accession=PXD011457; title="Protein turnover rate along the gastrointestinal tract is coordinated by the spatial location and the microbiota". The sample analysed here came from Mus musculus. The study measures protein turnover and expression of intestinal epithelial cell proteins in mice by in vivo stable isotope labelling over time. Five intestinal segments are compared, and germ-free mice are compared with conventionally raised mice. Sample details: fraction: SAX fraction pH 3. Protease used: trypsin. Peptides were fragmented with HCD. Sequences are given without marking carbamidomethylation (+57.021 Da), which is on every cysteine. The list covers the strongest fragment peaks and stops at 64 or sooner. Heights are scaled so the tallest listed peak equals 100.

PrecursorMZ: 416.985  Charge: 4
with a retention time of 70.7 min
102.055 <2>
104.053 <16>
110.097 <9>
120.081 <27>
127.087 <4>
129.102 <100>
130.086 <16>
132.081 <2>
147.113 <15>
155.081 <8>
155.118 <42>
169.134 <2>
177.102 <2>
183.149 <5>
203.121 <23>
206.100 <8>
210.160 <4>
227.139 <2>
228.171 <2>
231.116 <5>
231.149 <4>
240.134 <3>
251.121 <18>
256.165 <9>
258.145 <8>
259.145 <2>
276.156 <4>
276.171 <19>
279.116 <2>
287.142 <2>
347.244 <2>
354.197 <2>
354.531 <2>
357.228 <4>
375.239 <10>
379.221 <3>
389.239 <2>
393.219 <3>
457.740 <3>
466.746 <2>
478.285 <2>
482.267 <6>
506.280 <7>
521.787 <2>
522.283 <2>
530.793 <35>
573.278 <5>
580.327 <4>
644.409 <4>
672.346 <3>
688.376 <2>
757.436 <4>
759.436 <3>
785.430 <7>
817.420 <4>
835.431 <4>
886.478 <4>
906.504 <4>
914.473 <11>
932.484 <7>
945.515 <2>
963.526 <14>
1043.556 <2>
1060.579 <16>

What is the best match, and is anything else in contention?
VMFKVPGFDRVLEK
Probability: 0.99
Not ruled out: none close

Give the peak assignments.
immonium E = 102.055; immonium M = 104.053; immonium F = 120.081; y1-H2O = 129.102; y1-NH3 = 130.086; y1 = 147.113; a2 = 203.121; b2 = 231.116; y2-H2O = 258.145; y2 = 276.156; y9(3+) = 354.197; y9(3+) M+1 = 354.531; internal FKV = 375.239; y3 = 389.239; a4 = 478.285; y8(2+) = 482.267; b4 = 506.280; y9-H2O(2+) = 521.787; y9-NH3(2+) = 522.283; y9(2+) = 530.793; internal PGFDR = 573.278; y10(2+) = 580.327; y5 = 644.409; internal PGFDRV = 672.346; y8-H2O = 945.515; y8 = 963.526; y9-NH3 = 1043.556; y9 = 1060.579

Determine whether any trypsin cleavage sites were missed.
Uncut after K4 and R10; total 2.

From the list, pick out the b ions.
b2 and b4.

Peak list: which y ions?
y1, y2, y3, y5, y8, y9 and y10.